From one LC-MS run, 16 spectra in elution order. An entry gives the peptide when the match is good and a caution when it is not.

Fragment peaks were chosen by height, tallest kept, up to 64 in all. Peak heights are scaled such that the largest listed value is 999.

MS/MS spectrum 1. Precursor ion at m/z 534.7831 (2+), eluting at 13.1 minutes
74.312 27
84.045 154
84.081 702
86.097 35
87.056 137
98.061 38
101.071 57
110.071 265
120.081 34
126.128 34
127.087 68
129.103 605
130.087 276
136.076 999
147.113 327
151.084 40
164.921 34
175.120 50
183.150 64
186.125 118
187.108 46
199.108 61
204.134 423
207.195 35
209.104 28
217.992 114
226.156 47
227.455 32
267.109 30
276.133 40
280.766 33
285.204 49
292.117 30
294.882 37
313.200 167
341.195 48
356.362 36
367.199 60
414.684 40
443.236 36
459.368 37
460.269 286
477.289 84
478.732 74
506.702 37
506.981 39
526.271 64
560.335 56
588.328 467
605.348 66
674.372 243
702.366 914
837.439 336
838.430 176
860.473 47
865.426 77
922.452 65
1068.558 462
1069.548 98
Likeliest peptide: (cam)-RVFQNYGK
ID confidence: moderate
Observed mass: 1067.552 Da
Annotation:
mz,ion
84.045,Q-NH3 immonium
84.081,K-NH3 immonium
87.056,N immonium
101.071,Q immonium
120.081,F immonium
129.103,y1-H2O
130.087,y1-NH3
136.076,Y immonium
147.113,y1
186.125,y2-H2O
187.108,y2-NH3
204.134,y2
276.133,internal FQ
285.204,a2
313.200,b2
367.199,y3
443.236,b3-NH3
460.269,b3
526.271,p-NH3 2+
560.335,a4
588.328,b4
674.372,a5
702.366,b5
837.439,a6
865.426,b6
922.452,b7
1068.558,p

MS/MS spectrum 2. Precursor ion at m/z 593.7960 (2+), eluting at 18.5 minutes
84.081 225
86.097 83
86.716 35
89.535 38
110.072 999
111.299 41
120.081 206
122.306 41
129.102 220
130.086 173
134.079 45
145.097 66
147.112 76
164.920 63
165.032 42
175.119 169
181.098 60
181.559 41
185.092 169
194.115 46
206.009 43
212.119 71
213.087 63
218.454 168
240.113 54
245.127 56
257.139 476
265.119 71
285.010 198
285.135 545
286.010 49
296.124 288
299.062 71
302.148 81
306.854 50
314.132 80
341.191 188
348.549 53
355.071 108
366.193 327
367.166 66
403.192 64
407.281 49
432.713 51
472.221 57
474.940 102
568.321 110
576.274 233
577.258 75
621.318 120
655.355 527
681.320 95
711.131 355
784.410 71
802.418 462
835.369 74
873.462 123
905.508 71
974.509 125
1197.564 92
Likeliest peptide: DPTAFGSGIH(cam)K
ID confidence: high
Mods: carbamidomethylation on H10
Theoretical neutral mass: 1185.5778 Da
Observed mass: 1185.577 Da
Order not shown by the fragments: D1-P2, G6-I9
Annotation:
mz,ion
84.081,K-NH3 immonium
86.097,L/I immonium
110.072,H immonium
120.081,F immonium
129.102,y1-H2O
130.086,y1-NH3
147.112,y1
185.092,a2
213.087,b2
296.124,b3-H2O
314.132,b3
341.191,y2
367.166,b4-H2O
655.355,y6
784.410,y7-H2O
802.418,y7
873.462,y8
974.509,y9

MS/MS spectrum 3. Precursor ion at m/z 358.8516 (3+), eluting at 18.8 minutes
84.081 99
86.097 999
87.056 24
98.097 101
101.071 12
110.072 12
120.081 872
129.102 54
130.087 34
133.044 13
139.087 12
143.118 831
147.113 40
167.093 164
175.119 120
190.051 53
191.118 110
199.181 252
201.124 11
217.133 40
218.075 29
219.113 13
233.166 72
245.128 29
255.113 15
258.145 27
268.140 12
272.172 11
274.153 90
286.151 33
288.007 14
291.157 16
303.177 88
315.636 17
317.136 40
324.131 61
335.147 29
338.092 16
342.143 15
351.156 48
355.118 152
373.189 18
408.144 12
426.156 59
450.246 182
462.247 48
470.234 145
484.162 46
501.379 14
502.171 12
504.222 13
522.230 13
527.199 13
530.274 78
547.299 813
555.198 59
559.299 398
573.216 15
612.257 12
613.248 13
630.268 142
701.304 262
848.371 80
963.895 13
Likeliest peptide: LIFAC(cam)H(cam)EK
ID confidence: moderate
Observed mass: 1073.533 Da
Annotation:
mz,ion
84.081,K-NH3 immonium
86.097,L/I immonium
110.072,H immonium
120.081,F immonium
129.102,y1-H2O
130.087,y1-NH3
133.044,C(cam) immonium
147.113,y1
191.118,internal FA-CO
199.181,a2
219.113,internal FA
258.145,y2-H2O
315.636,y4 2+
324.131,internal H(cam)E
351.156,y5 2+
355.118,internal C(cam)H(cam)
426.156,internal AC(cam)H(cam)
470.234,y3
484.162,internal C(cam)H(cam)E
555.198,internal AC(cam)H(cam)E
612.257,y4-H2O
630.268,y4
701.304,y5
848.371,y6

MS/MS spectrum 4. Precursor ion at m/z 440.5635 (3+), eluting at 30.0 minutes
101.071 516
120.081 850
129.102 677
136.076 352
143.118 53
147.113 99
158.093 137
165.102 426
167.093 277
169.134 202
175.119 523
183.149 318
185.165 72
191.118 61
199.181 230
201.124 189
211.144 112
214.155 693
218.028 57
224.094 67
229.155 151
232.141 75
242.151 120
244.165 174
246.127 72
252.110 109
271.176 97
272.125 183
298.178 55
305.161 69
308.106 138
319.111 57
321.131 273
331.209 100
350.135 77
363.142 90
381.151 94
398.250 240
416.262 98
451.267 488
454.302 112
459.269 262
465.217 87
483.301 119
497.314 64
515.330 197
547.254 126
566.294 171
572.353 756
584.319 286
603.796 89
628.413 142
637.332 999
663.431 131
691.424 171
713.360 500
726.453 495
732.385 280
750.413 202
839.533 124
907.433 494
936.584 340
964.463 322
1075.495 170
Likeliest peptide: LLEGH(cam)EYVFR
ID confidence: moderate
Observed mass: 1318.669 Da
Annotation:
mz,ion
120.081,F immonium
136.076,Y immonium
158.093,y1-NH3
175.119,y1
199.181,a2
305.161,y2-NH3
363.142,internal EGH(cam)-H2O
381.151,internal EGH(cam)
547.254,y8 2+
584.319,y4
603.796,y9 2+
713.360,y5
907.433,y6
964.463,y7
1075.495,y8-H2O

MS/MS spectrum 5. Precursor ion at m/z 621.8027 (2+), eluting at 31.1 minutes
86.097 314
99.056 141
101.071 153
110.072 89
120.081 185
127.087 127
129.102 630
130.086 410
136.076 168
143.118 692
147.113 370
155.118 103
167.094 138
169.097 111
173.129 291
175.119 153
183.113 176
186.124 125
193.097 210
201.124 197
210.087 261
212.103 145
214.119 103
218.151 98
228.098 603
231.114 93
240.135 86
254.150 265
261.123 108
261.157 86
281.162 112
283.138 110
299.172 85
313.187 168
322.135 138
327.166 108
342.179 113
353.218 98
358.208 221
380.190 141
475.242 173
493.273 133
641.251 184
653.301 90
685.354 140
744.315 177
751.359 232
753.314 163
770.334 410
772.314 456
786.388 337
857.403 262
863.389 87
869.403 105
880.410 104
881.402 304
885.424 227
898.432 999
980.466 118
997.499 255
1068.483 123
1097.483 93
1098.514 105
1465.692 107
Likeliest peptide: GSTVFEELPNK with a sodium ion in place of a proton (+21.982 Da); the site is not settled
ID confidence: high
Observed mass: 1241.591 Da
Annotation:
mz,ion
86.097,L/I immonium
120.081,F immonium
129.102,y1-H2O
130.086,y1-NH3
147.113,y1
228.098,b3-H2O
261.157,y2
327.166,b4-H2O
358.208,y3
744.315,a7
751.359,y6
772.314,b7
880.410,y7-H2O
881.402,y7-NH3
898.432,y7
980.466,y8-NH3
997.499,y8

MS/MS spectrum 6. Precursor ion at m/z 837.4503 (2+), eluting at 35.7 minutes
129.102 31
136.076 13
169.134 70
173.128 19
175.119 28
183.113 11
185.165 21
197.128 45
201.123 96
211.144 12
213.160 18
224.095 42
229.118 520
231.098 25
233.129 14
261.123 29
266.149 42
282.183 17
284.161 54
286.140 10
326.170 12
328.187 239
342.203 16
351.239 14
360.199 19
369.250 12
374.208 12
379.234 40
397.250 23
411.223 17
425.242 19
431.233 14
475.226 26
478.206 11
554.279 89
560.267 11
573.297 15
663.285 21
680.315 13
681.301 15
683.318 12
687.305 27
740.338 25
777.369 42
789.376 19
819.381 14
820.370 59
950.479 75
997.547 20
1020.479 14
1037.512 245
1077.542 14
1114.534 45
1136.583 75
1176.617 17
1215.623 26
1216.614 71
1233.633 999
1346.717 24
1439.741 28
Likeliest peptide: VEVLPVSLPGEH(cam)GQR
ID confidence: moderate
Observed mass: 1672.886 Da
Annotation:
mz,ion
169.134,internal PV-CO
175.119,y1
185.165,internal VL-CO
197.128,internal PV
201.123,a2
211.144,internal LP
213.160,internal VL
229.118,b2
266.149,internal PVS-H2O
284.161,internal PVS
328.187,b3
342.203,internal EVL
360.199,y3
478.206,internal PGEH(cam)
554.279,y4
663.285,internal PGEH(cam)GQ
683.318,y5
740.338,y6
819.381,y7-H2O
820.370,y7-NH3
950.479,y8
1020.479,y9-NH3
1037.512,y9
1136.583,y10
1215.623,y11-H2O
1216.614,y11-NH3
1233.633,y11
1346.717,y12

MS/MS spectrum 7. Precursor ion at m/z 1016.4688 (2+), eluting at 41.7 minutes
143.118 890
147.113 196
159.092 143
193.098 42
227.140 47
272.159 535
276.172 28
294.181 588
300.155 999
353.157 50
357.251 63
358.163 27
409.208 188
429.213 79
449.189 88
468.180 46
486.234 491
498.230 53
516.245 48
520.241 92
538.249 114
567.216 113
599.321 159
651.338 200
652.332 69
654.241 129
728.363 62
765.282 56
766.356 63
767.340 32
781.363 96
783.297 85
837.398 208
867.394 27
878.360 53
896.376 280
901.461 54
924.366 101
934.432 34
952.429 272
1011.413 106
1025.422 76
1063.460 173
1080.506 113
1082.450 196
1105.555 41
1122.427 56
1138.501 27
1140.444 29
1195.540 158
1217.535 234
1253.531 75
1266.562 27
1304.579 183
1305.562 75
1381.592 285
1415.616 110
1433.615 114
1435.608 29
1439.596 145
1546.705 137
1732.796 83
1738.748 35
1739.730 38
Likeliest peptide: (cam)-IEWLESHQDADIEDFK
ID confidence: moderate
Observed mass: 2030.923 Da
Annotation:
mz,ion
143.118,a1
147.113,y1
159.092,W immonium
272.159,a2
276.172,y2-H2O
294.181,y2
300.155,b2
353.157,internal SHQ
358.163,internal DIE
409.208,y3
429.213,internal EWL
468.180,internal SHQD
486.234,b3
516.245,internal WLES
520.241,y4-H2O
538.249,y4
599.321,b4
651.338,y5
728.363,b5
766.356,y6
837.398,y7
934.432,b7-H2O
952.429,y8
1063.460,y9-NH3
1080.506,b8
1195.540,b9
1217.535,y10
1266.562,b10
1304.579,y11
1381.592,b11
1415.616,y12-H2O
1433.615,y12
1546.705,y13
1732.796,y14
1738.748,b14

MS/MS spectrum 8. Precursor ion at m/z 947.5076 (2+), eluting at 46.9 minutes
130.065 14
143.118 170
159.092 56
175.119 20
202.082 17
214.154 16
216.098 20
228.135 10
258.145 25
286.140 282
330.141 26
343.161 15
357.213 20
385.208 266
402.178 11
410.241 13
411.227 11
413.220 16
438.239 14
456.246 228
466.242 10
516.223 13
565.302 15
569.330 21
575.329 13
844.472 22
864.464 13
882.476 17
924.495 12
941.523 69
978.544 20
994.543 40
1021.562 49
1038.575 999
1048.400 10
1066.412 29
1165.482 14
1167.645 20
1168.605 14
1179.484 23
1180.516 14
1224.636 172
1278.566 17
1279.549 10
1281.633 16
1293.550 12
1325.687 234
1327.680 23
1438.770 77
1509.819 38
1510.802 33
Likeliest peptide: (cam)-LDVAITGEPPPTATWLR
ID confidence: moderate
Observed mass: 1893.001 Da
Annotation:
mz,ion
143.118,a1
159.092,W immonium
175.119,y1
258.145,a2
286.140,b2
357.213,a3
385.208,b3
438.239,b4-H2O
456.246,b4
565.302,internal PPPTAT
569.330,b5
575.329,y4
844.472,y7
924.495,y8-NH3
941.523,y8
1038.575,y9
1224.636,y11
1325.687,y12
1438.770,y13
1509.819,y14

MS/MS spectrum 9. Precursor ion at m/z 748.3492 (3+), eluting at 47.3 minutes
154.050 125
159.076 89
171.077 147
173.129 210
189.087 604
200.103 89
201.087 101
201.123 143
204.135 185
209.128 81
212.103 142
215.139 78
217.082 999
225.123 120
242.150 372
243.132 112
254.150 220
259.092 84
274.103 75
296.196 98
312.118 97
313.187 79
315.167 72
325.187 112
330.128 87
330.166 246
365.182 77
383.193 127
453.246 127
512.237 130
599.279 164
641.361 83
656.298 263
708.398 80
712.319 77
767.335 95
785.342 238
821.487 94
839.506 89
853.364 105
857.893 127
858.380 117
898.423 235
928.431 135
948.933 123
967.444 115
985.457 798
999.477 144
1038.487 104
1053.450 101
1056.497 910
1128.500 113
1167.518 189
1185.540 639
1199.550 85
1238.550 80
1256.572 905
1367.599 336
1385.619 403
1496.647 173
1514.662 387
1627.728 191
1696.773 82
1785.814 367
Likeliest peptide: SELQASLEEAEASLEH(cam)EEGK
ID confidence: low
Alternative assignments: SELQASLEEAEASLE(cam)HEEGK (very low); SELQASLEEAEASLEHE(cam)EGK (very low)
The peaks do not settle the modification site.
Observed mass: 2242.026 Da
Annotation, taking the likeliest candidate:
mz,ion
159.076,internal AS
173.129,internal SL-CO
189.087,a2
200.103,internal QA
201.087,internal EA
201.123,internal SL
204.135,y2
215.139,internal EL-CO
217.082,b2
225.123,internal EL-H2O
242.150,internal LQ
243.132,internal EL
259.092,internal EE
312.118,internal EEA-H2O
313.187,internal LQA
315.167,y3-H2O
330.128,internal EEA
330.166,b3
512.237,b5-NH3
656.298,y5
767.335,y6-H2O
785.342,y6
857.893,y15 2+
898.423,y7
948.933,y17-NH3 2+
967.444,y8-H2O
985.457,y8
1038.487,y9-H2O
1056.497,y9
1167.518,y10-H2O
1185.540,y10
1256.572,y11
1367.599,y12-H2O
1385.619,y12
1496.647,y13-H2O
1514.662,y13
1696.773,y15-H2O
1785.814,y16

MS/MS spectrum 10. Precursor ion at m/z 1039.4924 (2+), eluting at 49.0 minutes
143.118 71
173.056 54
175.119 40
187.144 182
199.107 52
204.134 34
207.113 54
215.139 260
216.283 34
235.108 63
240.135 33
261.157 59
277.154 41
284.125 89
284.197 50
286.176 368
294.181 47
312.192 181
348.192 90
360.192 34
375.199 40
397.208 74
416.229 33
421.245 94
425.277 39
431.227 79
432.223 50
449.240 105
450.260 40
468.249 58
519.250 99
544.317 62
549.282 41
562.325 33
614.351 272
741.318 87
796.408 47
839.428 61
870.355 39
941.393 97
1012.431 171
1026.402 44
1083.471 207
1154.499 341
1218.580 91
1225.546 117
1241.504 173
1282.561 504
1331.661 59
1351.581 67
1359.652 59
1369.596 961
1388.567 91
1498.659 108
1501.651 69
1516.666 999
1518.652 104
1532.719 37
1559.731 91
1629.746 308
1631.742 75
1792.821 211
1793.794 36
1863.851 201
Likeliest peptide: TLAYLFSGAAAAAEAESGGGGGK + a sodium ion in place of a proton (+21.982 Da) (site open)
ID confidence: high
Observed mass: 2076.970 Da
Annotation:
mz,ion
187.144,a2
204.134,y2
207.113,internal AY-CO
215.139,b2
235.108,internal AY
261.157,y3
277.154,internal YL
286.176,b3
348.192,internal LAY
375.199,y5
421.245,a4
431.227,b4-H2O
432.223,y6
449.240,b4
519.250,y7
544.317,b5-H2O
562.325,b5
870.355,y10
941.393,y11
1012.431,y12
1083.471,y13
1154.499,y14
1225.546,y15
1282.561,y16
1331.661,a14
1351.581,y17-H2O
1359.652,b14
1369.596,y17
1498.659,y18-H2O
1516.666,y18
1559.731,b16
1629.746,y19
1792.821,y20
1863.851,y21

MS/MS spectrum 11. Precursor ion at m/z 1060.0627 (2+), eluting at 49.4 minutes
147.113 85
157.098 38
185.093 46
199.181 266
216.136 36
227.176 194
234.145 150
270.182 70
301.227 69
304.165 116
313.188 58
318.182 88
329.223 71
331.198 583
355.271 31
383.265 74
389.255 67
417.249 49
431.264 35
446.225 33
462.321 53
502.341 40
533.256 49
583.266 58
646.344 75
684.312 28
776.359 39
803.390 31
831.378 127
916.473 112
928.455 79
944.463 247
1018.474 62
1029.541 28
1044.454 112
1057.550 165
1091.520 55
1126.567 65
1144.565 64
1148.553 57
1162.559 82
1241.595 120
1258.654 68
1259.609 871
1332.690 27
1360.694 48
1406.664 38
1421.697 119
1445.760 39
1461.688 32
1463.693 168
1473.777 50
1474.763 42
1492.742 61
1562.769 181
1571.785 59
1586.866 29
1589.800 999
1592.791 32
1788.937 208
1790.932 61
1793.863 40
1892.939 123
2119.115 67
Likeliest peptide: LIVGFPAYGH(cam)TFILSDPSK
ID confidence: moderate
Observed mass: 2118.111 Da
Annotation:
mz,ion
147.113,y1
157.098,internal VG
185.093,internal PS
199.181,a2
216.136,y2-H2O
227.176,b2
234.145,y2
270.182,internal IVG
304.165,internal VGF
313.188,y3-H2O
331.198,y3
355.271,a4
383.265,b4
417.249,internal IVGF
446.225,y4
533.256,y5
583.266,internal PAYGH(cam)
646.344,y6
684.312,internal PAYGH(cam)T
1241.595,y11-NH3
1258.654,y11
1360.694,b12
1421.697,y12
1473.777,b13
1492.742,y13
1571.785,y14-H2O
1586.866,b14
1589.800,y14
1788.937,b16
1793.863,y16
1892.939,y17
2119.115,p

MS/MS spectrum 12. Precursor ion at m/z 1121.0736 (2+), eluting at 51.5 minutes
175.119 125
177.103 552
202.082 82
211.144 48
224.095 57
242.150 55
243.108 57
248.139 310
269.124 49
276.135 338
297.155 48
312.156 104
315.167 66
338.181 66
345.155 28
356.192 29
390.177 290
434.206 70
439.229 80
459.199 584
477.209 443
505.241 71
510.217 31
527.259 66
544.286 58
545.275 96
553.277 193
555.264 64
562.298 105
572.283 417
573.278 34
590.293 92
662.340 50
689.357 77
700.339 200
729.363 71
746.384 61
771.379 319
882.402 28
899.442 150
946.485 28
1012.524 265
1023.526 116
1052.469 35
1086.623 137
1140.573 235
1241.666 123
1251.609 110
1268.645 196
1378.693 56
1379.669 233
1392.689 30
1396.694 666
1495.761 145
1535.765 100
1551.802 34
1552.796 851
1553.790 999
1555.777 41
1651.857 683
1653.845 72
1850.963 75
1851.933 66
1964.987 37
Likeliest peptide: (cam)-FANSLVGVQQQLQAFNTYR
ID confidence: moderate
Observed mass: 2240.133 Da
Annotation:
mz,ion
175.119,y1
177.103,a1
202.082,internal NS
242.150,internal QL
248.139,a2
276.135,b2
297.155,internal NSL-H2O
315.167,internal NSL
338.181,y2
356.192,internal VQQ
390.177,b3
434.206,internal AFNT
439.229,y3
459.199,b4-H2O
477.209,b4
553.277,y4
562.298,a5
572.283,b5-H2O
590.293,b5
689.357,b6
700.339,y5
729.363,b7-NH3
746.384,b7
771.379,y6
882.402,y7-NH3
899.442,y7
1012.524,y8
1140.573,y9
1251.609,y10-NH3
1268.645,y10
1378.693,y11-H2O
1379.669,y11-NH3
1396.694,y11
1495.761,y12
1535.765,y13-NH3
1552.796,y13
1553.790,y13 iso1
1651.857,y14

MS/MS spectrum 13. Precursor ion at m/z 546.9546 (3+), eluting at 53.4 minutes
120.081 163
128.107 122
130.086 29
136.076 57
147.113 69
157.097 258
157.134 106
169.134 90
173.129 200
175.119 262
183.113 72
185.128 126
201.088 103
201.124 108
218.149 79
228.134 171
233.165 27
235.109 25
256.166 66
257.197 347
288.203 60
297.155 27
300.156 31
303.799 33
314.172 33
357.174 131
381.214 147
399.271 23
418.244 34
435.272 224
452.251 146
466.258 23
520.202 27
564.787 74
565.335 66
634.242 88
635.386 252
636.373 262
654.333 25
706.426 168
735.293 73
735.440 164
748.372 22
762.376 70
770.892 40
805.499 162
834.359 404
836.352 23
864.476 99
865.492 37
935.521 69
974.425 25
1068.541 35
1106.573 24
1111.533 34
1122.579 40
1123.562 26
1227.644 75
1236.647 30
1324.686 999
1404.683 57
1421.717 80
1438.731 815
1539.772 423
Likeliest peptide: VTNPVGEDVASIFLR with a sodium ion in place of a proton (+21.982 Da); the site is not settled
ID confidence: high
Observed mass: 1637.842 Da
Annotation:
mz,ion
120.081,F immonium
157.097,internal VG
173.129,a2
175.119,y1
183.113,b2-H2O
201.124,b2
288.203,y2
297.155,b3-H2O
418.244,y3-NH3
435.272,y3
520.202,internal PVGED(na)
564.787,y10 2+
635.386,y5
654.333,y12-NH3 2+
706.426,y6
805.499,y7
834.359,b8
1111.533,y10-NH3
1227.644,y11
1324.686,y12
1421.717,y13-NH3
1438.731,y13
1539.772,y14

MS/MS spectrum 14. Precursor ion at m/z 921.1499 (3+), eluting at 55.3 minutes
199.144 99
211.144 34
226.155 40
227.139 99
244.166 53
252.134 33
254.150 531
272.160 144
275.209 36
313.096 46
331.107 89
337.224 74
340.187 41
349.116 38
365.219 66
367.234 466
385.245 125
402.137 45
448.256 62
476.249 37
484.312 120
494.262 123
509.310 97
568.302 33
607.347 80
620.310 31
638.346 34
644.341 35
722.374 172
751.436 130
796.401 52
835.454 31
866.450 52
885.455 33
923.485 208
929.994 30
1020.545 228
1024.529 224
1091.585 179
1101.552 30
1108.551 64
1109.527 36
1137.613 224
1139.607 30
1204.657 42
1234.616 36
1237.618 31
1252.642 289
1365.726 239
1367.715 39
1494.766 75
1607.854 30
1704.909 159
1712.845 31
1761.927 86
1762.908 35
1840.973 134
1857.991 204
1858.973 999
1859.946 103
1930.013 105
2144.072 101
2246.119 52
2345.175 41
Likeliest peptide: (cam)-LTLVC(cam)STAPGPLELDLTGDLESFKK
ID confidence: moderate
Observed mass: 2760.428 Da
Annotation:
mz,ion
211.144,internal PL
244.166,a2
252.134,internal PGP
254.150,b2-H2O
272.160,b2
275.209,y2
331.107,internal C(cam)ST-H2O
340.187,internal PLE
349.116,internal C(cam)ST
365.219,internal PGPL
367.234,b3-H2O
385.245,b3
484.312,b4
494.262,internal PGPLE
509.310,y4
568.302,internal PLELD
607.347,internal PGPLEL
638.346,y5
644.341,b5
751.436,y6
885.455,b8-H2O
923.485,y8
929.994,y17 2+
1024.529,y9
1137.613,y10
1252.642,y11
1365.726,y12
1494.766,y13
1607.854,y14
1704.909,y15
1761.927,y16
1840.973,y17-H2O
1858.973,y17
1930.013,y18

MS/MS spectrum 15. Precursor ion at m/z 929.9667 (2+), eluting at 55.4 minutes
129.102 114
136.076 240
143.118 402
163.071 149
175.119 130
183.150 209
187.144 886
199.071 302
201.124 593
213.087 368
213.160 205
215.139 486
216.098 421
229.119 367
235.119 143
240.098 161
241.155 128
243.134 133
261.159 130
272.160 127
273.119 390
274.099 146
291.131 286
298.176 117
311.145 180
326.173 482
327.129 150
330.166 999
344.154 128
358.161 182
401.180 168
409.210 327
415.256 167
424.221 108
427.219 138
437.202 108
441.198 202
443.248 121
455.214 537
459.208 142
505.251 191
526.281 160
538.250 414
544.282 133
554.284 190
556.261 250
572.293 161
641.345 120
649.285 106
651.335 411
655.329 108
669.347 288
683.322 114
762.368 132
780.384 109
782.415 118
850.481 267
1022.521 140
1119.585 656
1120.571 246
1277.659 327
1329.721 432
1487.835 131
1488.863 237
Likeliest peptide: TIDIEPDIETLLSQQSG
ID confidence: high
Mods: none
Theoretical neutral mass: 1857.9208 Da
Observed mass: 1857.919 Da
Termini: one end was not made by the enzyme
Order not shown by the fragments: T1-I2, D7-Q14, S16-G17
Annotation:
mz,ion
163.071,y2
187.144,a2
215.139,b2
273.119,y3-H2O
291.131,y3
326.173,internal PDI
330.166,b3
344.154,internal SQQ
358.161,internal DIE
401.180,y4-H2O
415.256,a4
443.248,b4
455.214,internal DIEP
459.208,internal DIET
554.284,b5-H2O
556.261,internal PDIET
572.293,b5
651.335,b6-H2O
669.347,b6

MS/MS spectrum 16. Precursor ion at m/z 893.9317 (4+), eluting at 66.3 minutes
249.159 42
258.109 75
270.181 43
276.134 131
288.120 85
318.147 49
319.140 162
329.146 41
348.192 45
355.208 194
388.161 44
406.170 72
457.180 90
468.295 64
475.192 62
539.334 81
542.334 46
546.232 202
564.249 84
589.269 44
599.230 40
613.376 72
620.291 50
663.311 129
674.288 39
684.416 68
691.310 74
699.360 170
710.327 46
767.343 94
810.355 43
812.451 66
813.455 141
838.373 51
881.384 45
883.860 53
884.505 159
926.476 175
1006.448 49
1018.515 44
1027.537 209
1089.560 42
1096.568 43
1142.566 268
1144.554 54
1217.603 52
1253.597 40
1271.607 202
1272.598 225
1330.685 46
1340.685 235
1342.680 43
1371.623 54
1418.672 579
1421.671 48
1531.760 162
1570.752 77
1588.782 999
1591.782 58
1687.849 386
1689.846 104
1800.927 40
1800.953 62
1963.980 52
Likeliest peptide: (carb)-FQSSAVM(ox)ALQEASEAYLVGLFEDTNLC(cam)AIHAK
ID confidence: high
Mods: carbamylation on the N-terminus, oxidation on M7 and carbamidomethylation on C27
Theoretical neutral mass: 3571.6963 Da
Observed mass: 3571.698 Da
Order not shown by the fragments: F1-Q2, S4-A5, L9-A15, T24-N25, H30-K32
Annotation:
mz,ion
258.109,internal QE
270.181,internal LVG
288.120,internal EAS
318.147,internal AVM(ox)
319.140,b2
329.146,internal QEA
348.192,internal AYL
355.208,y3
388.161,b3-H2O
406.170,b3
468.295,y4
475.192,b4-H2O
539.334,y5
546.232,b5-H2O
564.249,b5
663.311,b6
699.360,y6
810.355,b7
812.451,y7
881.384,b8
1027.537,y9
1142.566,y10
1253.597,y11-H2O
1271.607,y11
1418.672,y12
1531.760,y13
1570.752,y14-H2O
1588.782,y14
1687.849,y15
1800.927,y16
1963.980,y17

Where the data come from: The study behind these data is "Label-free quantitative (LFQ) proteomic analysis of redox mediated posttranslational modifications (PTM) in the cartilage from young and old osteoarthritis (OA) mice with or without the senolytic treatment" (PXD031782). The origin of the sample is Mus musculus. The sample: strain: C57BL/6; material: knee joint cartilage; health: osteoarthritis (anterior cruciate ligament transection). Enzymatic digestion was performed using trypsin. Note that the instrument was Q Exactive HF.